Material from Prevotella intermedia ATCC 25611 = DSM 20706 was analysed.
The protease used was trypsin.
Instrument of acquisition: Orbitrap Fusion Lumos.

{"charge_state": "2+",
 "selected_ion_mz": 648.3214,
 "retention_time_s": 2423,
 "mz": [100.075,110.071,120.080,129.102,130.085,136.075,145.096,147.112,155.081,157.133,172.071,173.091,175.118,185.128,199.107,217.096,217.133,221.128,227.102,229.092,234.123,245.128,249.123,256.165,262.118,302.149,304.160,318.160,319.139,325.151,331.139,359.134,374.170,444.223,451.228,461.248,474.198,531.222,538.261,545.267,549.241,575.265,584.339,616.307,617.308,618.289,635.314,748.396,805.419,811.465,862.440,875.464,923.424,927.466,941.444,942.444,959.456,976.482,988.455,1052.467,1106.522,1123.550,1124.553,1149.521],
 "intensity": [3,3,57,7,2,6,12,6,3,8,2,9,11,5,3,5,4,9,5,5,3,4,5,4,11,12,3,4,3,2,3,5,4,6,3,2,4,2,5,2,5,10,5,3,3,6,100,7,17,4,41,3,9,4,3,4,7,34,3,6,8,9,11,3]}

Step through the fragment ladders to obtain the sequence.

Precursor m/z 648.3214 at 2+ works out to 1294.628 Da neutral mass.

The y ladder begins at 19.018 (water plus a proton) and is read from the C-terminus:
y1 175.118: +156.100 = R
y2 304.160: +129.042 = E
y3 451.228: +147.068 = F
y4 538.261: +87.033 = S
y5 635.314: +97.053 = P
y6 748.396: +113.082 = L/I
y7 805.419: +57.023 = G
y8 862.440: +57.021 = G
y9 976.482: +114.042 = N
y10 1123.550: +147.068 = F
From the final y ion to the whole peptide (MH+): 172.09 = a gap that could be A + T

Combined: [172.09]FNGGLPSFER. These steps give only the mass of each gap. Leu and Ile weigh the same, so both are written L.

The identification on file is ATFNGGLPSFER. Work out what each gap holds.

172.09 Da is AT, whose residues add up to 172.085.
Peptide mass: 1294.631 Da (calculated).

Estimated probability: 99%
Marked peaks: 635.314 y5 | 120.080 imm(F) | 862.440 y8 | 976.482 y9 | 805.419 y7 | 145.096 a2 | 302.149 b3-18 | 262.118 internal FN | 175.118 y1 | 1124.553 y10 iso1 | 173.091 b2 | 221.128 internal TF-28 | 1123.550 y10 | 1106.522 y10-17 | 748.396 y6 | 959.456 y9-17 | 618.289 y5-17 | 229.092 internal NGG | 538.261 y4 | 249.123 internal TF | 474.198 b5-17 | 234.123 internal FN-28 | 319.139 internal FNG | 617.308 y5-18 | 155.081 b2-18 | 304.160 y2 | 451.228 y3 | 531.222 b6-17 | 172.071 internal NG